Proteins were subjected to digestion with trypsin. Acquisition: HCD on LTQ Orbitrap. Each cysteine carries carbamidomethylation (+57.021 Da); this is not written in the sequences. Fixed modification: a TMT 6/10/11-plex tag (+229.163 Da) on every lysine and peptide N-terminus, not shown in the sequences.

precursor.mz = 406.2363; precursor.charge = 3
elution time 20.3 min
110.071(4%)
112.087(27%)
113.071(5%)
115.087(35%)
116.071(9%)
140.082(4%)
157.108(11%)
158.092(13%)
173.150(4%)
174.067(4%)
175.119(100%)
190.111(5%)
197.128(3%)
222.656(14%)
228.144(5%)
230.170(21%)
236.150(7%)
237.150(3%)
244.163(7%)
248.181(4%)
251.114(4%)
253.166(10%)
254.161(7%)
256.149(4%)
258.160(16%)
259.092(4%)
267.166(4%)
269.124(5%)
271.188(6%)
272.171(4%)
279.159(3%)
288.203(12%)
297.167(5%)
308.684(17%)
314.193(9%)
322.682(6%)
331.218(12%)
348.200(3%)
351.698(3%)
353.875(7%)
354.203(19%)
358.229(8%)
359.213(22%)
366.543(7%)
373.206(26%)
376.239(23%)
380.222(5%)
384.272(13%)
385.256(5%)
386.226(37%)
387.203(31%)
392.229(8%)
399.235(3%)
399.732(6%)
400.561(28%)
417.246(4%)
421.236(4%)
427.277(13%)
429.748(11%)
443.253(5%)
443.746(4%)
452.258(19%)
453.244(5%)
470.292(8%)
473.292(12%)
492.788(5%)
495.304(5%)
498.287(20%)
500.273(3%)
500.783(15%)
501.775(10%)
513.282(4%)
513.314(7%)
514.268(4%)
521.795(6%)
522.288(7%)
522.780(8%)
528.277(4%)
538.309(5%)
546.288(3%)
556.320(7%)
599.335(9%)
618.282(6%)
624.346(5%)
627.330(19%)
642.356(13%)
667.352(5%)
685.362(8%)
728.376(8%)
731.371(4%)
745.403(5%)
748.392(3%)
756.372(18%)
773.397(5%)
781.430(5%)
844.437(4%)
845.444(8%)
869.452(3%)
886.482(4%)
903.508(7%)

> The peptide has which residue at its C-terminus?
R (arginine).

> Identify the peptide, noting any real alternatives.
#1 EREELRR [99%]

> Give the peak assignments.
- 175.119: y1+
- 387.203: b4++
- 400.561: p-NH3+++
- 112.087: imm(R-NH3)
- 359.213: b1+
- 230.170: intact tag
- 498.287: b2-NH3+
- 627.330: b3-NH3+
- 756.372: b4-NH3+
- 258.160: b2++
- 222.656: y3++
- 158.092: y1-NH3+
- 427.277: y3-NH3+
- 331.218: y2+
- 157.108: y1-H2O+
- 429.748: y6++
- 314.193: y2-NH3+
- 685.362: y5-NH3+
- 556.320: y4-NH3+
- 322.682: b3++
- 521.795: b6++
- 773.397: b4+
- 745.403: a4+
- 513.282: b6-NH3++
- 886.482: b5+
- 421.236: y6-NH3++
- 528.277: int. REEL
- 443.746: b5++
- 399.235: int. ELR
- 351.698: y5++
- 869.452: b5-NH3+